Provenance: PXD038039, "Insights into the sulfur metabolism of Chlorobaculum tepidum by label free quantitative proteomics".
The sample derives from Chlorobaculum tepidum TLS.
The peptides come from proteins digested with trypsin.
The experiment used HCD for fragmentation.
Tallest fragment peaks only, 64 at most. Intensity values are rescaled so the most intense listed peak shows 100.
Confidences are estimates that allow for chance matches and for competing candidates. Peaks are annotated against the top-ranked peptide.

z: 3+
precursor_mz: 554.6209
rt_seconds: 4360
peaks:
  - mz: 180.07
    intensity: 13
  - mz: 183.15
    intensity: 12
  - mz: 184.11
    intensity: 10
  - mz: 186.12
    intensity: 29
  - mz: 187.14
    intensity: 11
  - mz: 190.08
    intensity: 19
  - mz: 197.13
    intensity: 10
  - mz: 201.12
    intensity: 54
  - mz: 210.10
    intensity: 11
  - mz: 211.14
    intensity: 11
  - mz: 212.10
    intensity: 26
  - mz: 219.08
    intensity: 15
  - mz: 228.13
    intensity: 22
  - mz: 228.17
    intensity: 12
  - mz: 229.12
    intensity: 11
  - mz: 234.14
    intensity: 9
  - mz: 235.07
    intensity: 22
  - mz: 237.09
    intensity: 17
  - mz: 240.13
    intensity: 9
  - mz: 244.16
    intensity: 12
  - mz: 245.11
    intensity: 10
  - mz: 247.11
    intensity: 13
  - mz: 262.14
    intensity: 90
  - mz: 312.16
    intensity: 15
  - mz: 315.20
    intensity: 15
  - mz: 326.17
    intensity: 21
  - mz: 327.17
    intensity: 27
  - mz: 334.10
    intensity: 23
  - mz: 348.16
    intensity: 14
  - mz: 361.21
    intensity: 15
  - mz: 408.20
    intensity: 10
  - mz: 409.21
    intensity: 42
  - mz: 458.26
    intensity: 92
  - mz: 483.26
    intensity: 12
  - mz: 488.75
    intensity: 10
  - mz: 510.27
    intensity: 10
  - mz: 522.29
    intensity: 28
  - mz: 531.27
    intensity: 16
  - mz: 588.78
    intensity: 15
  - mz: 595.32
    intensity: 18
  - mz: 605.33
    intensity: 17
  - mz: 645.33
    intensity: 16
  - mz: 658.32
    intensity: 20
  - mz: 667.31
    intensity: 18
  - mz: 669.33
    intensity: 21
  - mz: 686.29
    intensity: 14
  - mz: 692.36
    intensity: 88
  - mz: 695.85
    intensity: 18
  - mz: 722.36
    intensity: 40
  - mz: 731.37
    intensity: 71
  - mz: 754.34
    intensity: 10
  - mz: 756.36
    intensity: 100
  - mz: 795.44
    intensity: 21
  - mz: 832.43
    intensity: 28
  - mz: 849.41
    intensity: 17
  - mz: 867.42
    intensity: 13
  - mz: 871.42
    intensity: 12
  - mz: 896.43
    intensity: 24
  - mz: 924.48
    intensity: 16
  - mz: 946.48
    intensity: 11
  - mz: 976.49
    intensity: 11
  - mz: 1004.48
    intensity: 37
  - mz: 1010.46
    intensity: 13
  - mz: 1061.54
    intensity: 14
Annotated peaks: 262.14 y_2 +DK; 361.21 y_3 +V; 458.26 y_4 +P; 595.32 y_5 +H; 795.44 y_7 +SL; 924.48 y_8 +E; 1061.54 y_9 +H; 531.27 y_9++; 588.78 y_10++ +D; 645.33 y_11++ +L; 695.85 y_12++ +T; 731.37 y_13++ +A; 201.12 b_2 +TV; 867.42 b_8; 245.11 y_2-NH3; 722.36 y_13-H2O++; 849.41 b_8-H2O; 244.16 a_3; 312.16 int PVD
Suggested sequence: TVATLDHESLHPVDK - 99%
Modifications: none
Error: -0.7 ppm
Cleavages seen: 11 of 14
Precursor neutral mass: 1660.841 Da
Residues the ladder does not order: T1-V2, S9-L10, D14-K15